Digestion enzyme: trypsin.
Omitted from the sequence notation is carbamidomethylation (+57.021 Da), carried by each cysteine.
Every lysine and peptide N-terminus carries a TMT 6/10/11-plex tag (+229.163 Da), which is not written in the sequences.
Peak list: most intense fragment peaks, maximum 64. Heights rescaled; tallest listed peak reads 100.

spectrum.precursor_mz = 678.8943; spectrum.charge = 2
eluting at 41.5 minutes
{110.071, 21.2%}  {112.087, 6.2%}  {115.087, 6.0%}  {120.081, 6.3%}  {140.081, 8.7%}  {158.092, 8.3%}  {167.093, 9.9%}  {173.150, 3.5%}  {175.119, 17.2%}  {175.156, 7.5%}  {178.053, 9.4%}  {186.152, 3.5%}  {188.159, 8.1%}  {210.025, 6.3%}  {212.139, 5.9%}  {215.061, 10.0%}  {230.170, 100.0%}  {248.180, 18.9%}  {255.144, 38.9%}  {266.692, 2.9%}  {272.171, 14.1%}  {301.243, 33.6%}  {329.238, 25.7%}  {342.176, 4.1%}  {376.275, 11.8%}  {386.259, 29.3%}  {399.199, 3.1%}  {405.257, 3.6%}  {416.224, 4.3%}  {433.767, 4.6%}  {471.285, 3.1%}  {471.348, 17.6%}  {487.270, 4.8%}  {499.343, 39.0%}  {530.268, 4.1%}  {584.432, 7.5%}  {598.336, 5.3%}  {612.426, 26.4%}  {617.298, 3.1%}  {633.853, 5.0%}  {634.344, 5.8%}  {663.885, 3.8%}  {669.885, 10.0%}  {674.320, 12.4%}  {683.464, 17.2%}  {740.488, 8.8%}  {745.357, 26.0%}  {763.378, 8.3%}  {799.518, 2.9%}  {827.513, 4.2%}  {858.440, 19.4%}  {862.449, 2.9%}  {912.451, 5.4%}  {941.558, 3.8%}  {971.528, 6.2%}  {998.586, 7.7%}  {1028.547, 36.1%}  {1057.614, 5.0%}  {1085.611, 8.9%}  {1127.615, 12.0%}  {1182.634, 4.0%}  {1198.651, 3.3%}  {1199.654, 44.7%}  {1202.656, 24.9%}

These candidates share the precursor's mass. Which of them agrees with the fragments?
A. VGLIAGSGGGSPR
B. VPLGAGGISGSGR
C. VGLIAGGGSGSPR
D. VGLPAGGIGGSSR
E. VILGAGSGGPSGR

A
Matching b and y ions: 20 for A, 3 for B, 18 for C, 7 for D and 13 for E.

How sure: 99%
Peak identities: 230.170 (cleaved tag) | 499.343 (b3) | 255.144 (y2-NH3) | 1028.547 (y12) | 301.243 (a1) | 386.259 (b2) | 612.426 (b4) | 745.357 (y9) | 329.238 (b1) | 858.440 (y10) | 471.348 (a3) | 175.119 (y1) | 683.464 (b5) | 272.171 (y2) | 674.320 (y8) | 669.885 (p-H2O(2+)) | 1085.611 (b11) | 740.488 (b6) | 158.092 (y1-NH3) | 998.586 (b10) | 584.432 (a4) | 112.087 (R-NH3 immonium) | 971.528 (y11) | 1057.614 (a11) | 416.224 (y4) | 827.513 (b7) | 342.176 (y3-NH3) | 530.268 (y6) | 941.558 (b9) | 617.298 (y7) | 399.199 (y4-NH3) | 799.518 (a7)